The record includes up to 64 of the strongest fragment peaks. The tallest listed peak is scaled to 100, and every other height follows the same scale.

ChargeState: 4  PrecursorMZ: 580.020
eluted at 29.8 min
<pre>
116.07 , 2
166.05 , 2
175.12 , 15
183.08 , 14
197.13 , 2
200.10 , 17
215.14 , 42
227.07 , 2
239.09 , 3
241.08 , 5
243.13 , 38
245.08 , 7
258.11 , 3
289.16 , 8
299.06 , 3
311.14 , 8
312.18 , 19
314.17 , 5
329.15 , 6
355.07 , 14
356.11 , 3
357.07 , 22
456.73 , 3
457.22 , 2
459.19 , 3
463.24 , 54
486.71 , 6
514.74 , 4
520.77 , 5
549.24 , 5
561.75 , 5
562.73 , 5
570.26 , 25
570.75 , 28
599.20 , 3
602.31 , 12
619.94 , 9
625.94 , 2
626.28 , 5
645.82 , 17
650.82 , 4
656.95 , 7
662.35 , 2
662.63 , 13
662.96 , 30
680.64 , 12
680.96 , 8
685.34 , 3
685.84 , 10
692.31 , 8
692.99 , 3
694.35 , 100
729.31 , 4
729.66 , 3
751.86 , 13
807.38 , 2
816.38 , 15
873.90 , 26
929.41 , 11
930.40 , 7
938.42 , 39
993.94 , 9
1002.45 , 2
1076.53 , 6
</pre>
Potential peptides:
* LEAQEDEDPSYKWREEHR (99%)
PTMs: none
Calculated monoisotopic mass: 2316.0407 Da
Matched intensity: 68%
Annotated peaks: 175.12 y1 | 200.10 int AQ | 215.14 a2 | 227.07 int ED-H2O | 243.13 b2 | 245.08 int ED | 258.11 int QE | 311.14 int EAQ-H2O | 312.18 y2 | 314.17 b3 | 329.15 int EAQ | 456.73 y6^2 | 463.24 y10^3 | 520.77 y7^2 | 570.26 y4 | 602.31 y8^2 | 625.94 y14^3 | 626.28 b15^3 | 645.82 y9^2 | 685.34 y10-H2O^2 | 685.84 y10-NH3^2 | 692.31 y16^3 | 694.35 y10^2 | 751.86 y11^2 | 807.38 y12-H2O^2 | 816.38 y12^2 | 873.90 y13^2 | 929.41 y14-H2O^2 | 938.42 y14^2 | 993.94 y15-NH3^2 | 1002.45 y15^2

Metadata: Material from Homo sapiens was analysed. Fragmentation technique: HCD.